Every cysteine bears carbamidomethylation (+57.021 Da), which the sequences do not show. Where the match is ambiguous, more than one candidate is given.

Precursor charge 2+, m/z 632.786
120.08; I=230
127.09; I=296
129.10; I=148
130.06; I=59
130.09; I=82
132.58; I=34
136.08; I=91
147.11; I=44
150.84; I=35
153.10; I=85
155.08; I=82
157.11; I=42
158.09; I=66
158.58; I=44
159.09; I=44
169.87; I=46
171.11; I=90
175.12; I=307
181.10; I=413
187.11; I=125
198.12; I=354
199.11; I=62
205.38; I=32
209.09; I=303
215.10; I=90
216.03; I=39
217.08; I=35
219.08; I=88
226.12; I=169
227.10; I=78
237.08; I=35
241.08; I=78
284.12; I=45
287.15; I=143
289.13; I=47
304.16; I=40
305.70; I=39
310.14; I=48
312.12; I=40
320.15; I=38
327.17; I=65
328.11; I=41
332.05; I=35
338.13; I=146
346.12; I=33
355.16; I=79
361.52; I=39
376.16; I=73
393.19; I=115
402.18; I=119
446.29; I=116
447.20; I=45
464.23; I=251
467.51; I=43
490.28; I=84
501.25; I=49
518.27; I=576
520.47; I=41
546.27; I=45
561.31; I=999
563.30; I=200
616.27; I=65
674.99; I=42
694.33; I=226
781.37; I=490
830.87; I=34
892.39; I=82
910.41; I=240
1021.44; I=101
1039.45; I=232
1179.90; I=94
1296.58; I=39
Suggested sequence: (+26)-QAEESMVASMR [0.90]
Modified residues: an acetaldehyde adduct on the N-terminus | Calculated monoisotopic mass: 1263.5588 Da | Observed mass: 1263.557 Da
Explained peaks: 175.12 y1; 393.19 y3; 464.23 y4; 563.30 y5; 694.33 y6; 781.37 y7; 910.41 y8; 1039.45 y9; 155.08 b1; 226.12 b2; 355.16 b3; 157.11 y1-H2O; 158.09 y1-NH3; 289.13 y2-NH3; 376.16 y3-NH3; 447.20 y4-NH3; 546.27 y5-NH3; 892.39 y8-H2O; 1021.44 y9-H2O; 209.09 b2-NH3; 338.13 b3-NH3; 127.09 a1; 198.12 a2; 327.17 a3; 171.11 int. VA; 217.08 int. ES; 219.08 int. SM; 328.11 int. EES-H2O; 346.12 int. EES

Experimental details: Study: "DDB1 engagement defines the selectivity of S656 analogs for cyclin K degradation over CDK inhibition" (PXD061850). The biological material was derived from Homo sapiens. Conditions of this sample: strain: OCI-AML5; material: cells. The protease here was trypsin. Recorded with HCD fragmentation (instrument: Q Exactive HF).